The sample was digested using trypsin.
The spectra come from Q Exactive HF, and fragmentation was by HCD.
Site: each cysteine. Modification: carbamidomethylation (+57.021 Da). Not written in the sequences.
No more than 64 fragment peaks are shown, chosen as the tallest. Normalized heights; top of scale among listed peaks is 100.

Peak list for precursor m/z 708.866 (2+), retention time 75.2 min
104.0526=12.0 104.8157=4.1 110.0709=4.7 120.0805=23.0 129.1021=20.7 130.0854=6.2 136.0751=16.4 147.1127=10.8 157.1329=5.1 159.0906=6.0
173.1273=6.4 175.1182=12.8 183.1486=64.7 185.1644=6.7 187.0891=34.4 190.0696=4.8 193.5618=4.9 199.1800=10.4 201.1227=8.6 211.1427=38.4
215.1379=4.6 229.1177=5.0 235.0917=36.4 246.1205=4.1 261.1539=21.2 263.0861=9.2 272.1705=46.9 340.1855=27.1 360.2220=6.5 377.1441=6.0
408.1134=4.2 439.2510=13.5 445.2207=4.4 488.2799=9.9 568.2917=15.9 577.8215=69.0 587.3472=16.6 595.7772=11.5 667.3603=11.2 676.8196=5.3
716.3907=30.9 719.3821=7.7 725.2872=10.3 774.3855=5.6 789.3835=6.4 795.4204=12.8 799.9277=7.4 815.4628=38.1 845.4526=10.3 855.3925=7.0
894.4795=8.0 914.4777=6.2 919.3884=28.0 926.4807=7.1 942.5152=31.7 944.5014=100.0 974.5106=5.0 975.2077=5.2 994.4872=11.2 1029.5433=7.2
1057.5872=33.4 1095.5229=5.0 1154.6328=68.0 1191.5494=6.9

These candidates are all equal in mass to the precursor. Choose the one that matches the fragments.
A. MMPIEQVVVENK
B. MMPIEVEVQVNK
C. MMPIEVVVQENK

MMPIEVEVQVNK, choice B.

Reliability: high
Peak assignments: 104.0526 (immonium M), 129.1021 (y1-18), 130.0854 (y1-17), 147.1127 (y1), 183.1486 (PI-28 internal), 201.1227 (EV-28 internal), 211.1427 (PI internal), 229.1177 (EV internal), 235.0917 (a2), 261.1539 (y2), 263.0861 (b2), 340.1855 (PIE internal), 360.2220 (y3), 439.2510 (PIEV internal), 488.2799 (y4), 568.2917 (PIEVE internal), 577.8215 (y10^2), 587.3472 (y5), 667.3603 (PIEVEV internal), 716.3907 (y6), 815.4628 (y7), 926.4807 (y8-18), 944.5014 (y8), 1057.5872 (y9), 1154.6328 (y10)